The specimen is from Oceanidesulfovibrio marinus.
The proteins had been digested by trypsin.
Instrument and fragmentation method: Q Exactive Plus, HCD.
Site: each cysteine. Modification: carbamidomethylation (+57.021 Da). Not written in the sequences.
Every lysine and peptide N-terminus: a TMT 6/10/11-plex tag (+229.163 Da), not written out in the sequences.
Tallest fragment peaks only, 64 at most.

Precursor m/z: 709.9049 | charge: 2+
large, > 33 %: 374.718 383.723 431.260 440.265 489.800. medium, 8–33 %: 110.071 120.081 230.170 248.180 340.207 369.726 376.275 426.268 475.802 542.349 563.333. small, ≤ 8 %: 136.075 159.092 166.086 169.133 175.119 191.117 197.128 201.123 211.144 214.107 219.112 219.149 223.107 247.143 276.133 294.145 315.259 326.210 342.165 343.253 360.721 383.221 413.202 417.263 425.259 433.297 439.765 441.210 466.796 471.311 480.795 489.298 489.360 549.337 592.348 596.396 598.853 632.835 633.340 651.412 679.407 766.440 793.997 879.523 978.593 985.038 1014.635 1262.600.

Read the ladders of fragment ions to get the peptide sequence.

Precursor: m/z 709.9049; charge: 2+; neutral mass: 1417.795 Da.

y ladder (C-terminus first), start = water + proton (19.018):
y1 166.086: +147.068 = F
y2 223.107: +57.021 = G
y3 294.145: +71.038 = A
y4 441.210: +147.065 = F
MH+ exceeds the last y ion by 977.59, corresponding to an unresolved gap

Here is the b series, read from the N-terminus and starting from a proton (1.007):
b1 343.253: +342.246 = L/I with the terminal +229.16
b? 471.311: +128.058 = perhaps Q, or A + G (order unknown)
b? 542.349: +71.038 = A
b? 679.407: +137.058 = H
b? 766.440: +87.033 = S
b? 879.523: +113.083 = L/I
b? 978.593: +99.070 = V

What the steps support is L<gap 128.058>AHSLVFAGF; they leave the rest open. L stands for leucine or isoleucine, which have the same mass.

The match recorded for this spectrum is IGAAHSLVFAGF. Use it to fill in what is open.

128.058 = GA (calculated 128.059)
Calculated mass 1417.792 Da; observed 1417.795 Da.

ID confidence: confident, 99%
Interpreted peaks: 110.071 -> immonium H, 120.081 -> immonium F, 166.086 -> y1, 191.117 -> internal-FA-CO, 201.123 -> internal-SL, 219.112 -> internal-FA, 219.149 -> internal-VF-CO, 223.107 -> y2, 230.170 -> tag ion, 247.143 -> internal-VF, 276.133 -> y3-H2O, 294.145 -> y3, 315.259 -> a1, 343.253 -> b1, 374.718 -> b6-H2O++, 383.723 -> b6++, 431.260 -> b7-H2O++, 440.265 -> b7++, 441.210 -> y4, 471.311 -> b3, 480.795 -> b8-H2O++, 489.800 -> b8++, 542.349 -> b4, 563.333 -> b9++, 598.853 -> b10++, 651.412 -> a5, 679.407 -> b5, 766.440 -> b6, 879.523 -> b7, 978.593 -> b8